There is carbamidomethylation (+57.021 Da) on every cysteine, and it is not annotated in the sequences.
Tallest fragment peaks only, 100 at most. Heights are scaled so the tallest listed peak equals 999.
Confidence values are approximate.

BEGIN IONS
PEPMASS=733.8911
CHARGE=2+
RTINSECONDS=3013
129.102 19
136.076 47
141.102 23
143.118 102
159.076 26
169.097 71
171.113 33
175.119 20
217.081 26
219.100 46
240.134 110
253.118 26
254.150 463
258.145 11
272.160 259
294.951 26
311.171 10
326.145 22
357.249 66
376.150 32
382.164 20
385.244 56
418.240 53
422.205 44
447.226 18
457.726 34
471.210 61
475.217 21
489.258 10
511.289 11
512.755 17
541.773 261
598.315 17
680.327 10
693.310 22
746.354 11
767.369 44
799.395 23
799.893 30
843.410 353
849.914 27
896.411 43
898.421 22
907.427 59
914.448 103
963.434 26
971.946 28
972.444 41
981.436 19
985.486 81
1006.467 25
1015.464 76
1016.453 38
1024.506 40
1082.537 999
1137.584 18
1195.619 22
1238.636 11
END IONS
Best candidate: ASLLPAAPQEQWR - firm, 99%
Modified residues: none
Elemental formula: C66H103N19O19
Source protein: Zinc finger protein 18 (ZNF18, P17022)
Location: 214-226
Organism: Homo sapiens
Measured neutral mass: 1465.768 Da
Fragment matches: 175.119 = y1; 489.258 = y3; 746.354 = y5; 843.410 = y6; 422.205 = y6^2; 914.448 = y7; 457.726 = y7^2; 985.486 = y8; 1082.537 = y9; 541.773 = y9^2; 1195.619 = y10; 598.315 = y10^2; 159.076 = b2; 272.160 = b3; 385.244 = b4; 254.150 = b3-H2O; 357.249 = a4; 141.102 = internal-PA-CO; 169.097 = internal-PA; 240.134 = internal-PAA

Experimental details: The sample under study is from Homo sapiens. The peptide ions were fragmented by HCD.